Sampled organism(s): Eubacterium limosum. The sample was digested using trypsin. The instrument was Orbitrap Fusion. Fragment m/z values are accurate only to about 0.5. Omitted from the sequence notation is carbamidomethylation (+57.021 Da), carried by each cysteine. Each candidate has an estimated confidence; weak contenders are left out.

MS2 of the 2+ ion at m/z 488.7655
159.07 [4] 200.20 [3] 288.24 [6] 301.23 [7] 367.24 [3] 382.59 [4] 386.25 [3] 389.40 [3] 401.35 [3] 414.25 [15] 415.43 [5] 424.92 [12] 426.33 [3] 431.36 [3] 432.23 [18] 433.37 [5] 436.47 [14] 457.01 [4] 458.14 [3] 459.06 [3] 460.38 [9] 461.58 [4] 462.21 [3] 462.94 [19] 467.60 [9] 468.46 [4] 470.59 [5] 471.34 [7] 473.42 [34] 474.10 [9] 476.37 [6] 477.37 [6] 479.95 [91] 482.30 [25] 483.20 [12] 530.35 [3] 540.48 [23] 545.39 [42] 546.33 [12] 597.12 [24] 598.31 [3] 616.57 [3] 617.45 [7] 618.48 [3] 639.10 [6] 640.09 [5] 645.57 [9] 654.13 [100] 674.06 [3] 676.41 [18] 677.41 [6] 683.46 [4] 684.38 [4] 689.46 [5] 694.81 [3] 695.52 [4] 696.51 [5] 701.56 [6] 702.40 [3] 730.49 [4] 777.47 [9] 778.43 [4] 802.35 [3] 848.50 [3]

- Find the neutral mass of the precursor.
  A neutral mass of 975.516 Da follows from (m/z − 1.00728) × 2.

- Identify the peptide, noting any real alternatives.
  GAATMGSLLR (confidence 0.99)

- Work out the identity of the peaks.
  200.20 (b3), 288.24 (y2), 301.23 (b4), 401.35 (y3), 414.25 (b5-H2O), 415.43 (b5-H2O isotope), 424.92 (y8++), 432.23 (b5), 433.37 (b5 isotope), 460.38 (y9++), 479.95 (parent-H2O++), 545.39 (y5), 546.33 (y5 isotope), 676.41 (y6), 677.41 (y6 isotope), 689.46 (b8), 777.47 (y7), 778.43 (y7 isotope), 848.50 (y8)

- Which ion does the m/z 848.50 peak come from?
  The ion y8 gives the peak at m/z 848.50; it corresponds to the last 8 residues (ATMGSLLR), charge 1+.

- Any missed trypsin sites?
  None.

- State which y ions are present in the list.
  y2, y3, y5, y6, y7, y8 and y9.